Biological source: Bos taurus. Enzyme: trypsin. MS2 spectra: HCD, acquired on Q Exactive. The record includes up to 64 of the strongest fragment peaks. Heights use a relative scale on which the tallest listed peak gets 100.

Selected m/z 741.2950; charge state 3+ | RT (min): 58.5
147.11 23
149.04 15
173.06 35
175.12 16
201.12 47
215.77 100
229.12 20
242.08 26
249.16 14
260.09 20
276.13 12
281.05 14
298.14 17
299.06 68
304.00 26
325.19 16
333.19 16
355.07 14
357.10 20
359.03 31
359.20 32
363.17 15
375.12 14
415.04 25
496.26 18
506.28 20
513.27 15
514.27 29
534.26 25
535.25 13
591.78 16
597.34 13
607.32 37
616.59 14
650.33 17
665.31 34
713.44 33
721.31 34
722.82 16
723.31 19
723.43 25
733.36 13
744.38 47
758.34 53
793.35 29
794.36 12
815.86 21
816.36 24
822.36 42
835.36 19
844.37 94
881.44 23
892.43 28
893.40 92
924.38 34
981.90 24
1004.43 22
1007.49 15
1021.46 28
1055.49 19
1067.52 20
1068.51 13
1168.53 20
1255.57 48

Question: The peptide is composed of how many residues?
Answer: It has 19 residues.

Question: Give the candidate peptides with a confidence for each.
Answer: DGSDC(+57.02)GDADFDWHHTFPSR (confidence 99%)

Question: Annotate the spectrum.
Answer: {"y(1)": 175.12, "y(3)": 359.20, "y(4)": 506.28, "y(5)": 607.32, "y(6)": 744.38, "y(7)": 881.44, "y(8)": 1067.52, "y(8)^2": 534.26, "y(9)^2": 591.78, "y(10)^2": 665.31, "y(11)^2": 722.82, "y(12)^2": 758.34, "y(13)^2": 815.86, "y(14)^2": 844.37, "y(15)^2": 924.38, "y(16)^2": 981.90, "b(2)": 173.06, "b(3)": 260.09, "b(4)": 375.12, "y(14)-H2O^2": 835.36, "b(3)-H2O": 242.08, "b(4)-H2O": 357.10, "y(13)^2 13C": 816.36}

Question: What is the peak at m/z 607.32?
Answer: What appears at m/z 607.32 is y(5), namely the last 5 residues (TFPSR), charge 1+.